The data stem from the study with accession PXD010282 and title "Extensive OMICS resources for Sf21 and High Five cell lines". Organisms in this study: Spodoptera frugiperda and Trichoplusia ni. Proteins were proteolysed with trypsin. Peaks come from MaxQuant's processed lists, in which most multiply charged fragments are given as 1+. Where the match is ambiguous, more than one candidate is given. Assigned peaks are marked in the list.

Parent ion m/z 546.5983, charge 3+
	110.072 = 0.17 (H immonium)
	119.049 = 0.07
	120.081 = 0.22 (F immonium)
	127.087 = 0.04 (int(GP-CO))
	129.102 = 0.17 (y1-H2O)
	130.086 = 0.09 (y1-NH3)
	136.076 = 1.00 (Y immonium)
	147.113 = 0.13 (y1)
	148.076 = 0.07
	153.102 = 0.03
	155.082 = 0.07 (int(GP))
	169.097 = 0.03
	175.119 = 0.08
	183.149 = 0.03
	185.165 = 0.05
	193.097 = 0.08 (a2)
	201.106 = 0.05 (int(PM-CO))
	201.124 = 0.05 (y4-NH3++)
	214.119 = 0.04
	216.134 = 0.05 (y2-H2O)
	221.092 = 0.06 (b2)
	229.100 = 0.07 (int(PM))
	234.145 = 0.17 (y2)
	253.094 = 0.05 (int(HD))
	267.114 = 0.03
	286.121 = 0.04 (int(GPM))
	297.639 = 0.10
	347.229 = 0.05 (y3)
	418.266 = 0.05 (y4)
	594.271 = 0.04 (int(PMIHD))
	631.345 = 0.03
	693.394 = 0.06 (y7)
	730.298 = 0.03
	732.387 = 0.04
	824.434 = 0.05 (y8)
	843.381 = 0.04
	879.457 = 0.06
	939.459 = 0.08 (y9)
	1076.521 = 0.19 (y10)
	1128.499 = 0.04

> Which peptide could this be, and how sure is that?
{"YGPMIHDMFGAALSK": "99%"}